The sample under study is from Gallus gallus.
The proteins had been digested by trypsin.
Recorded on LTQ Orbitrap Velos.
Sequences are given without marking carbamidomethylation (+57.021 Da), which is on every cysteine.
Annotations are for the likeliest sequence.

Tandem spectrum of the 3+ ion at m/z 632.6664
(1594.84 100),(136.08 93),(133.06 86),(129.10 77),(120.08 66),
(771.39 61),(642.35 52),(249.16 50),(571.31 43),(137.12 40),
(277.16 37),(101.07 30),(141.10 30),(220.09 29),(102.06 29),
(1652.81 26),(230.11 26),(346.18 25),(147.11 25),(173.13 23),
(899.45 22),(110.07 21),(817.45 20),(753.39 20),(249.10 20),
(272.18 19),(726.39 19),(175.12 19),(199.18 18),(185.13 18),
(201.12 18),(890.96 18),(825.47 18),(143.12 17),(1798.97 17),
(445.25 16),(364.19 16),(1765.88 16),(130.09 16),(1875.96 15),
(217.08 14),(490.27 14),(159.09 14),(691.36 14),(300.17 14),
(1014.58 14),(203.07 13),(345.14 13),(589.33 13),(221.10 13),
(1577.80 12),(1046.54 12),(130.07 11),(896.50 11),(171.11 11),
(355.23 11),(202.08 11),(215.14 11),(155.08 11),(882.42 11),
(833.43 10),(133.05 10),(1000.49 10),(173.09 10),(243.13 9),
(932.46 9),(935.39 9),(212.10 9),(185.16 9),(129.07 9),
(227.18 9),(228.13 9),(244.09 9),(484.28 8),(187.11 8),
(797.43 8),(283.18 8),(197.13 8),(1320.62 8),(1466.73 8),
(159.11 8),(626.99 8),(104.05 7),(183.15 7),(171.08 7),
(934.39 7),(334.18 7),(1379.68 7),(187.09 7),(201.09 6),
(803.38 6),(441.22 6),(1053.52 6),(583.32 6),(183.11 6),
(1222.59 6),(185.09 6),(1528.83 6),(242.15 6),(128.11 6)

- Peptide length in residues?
  The peptide is 17 residues long.

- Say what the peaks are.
  185.13 y1; 355.23 y3; 484.28 y4; 571.31 y5; 642.35 y6; 771.39 y7; 899.45 y8; 1000.49 y9; 726.39 b6; 825.47 b7; 896.50 b8; 277.16 y5-18^2; 882.42 y8-17; 441.22 y8-18^2; 1053.52 y10-18; 1466.73 y14-17; 490.27 b9-18^2; 626.99 precursor-17^3; 242.15 internal AVA; 101.07 imm Q; 102.06 imm E; 120.08 imm F

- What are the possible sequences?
  FK(+8)ELEAVATQEASEVAR(+10) - 99%

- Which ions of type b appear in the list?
  b6, b7 and b8.

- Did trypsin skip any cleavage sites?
  No site was missed.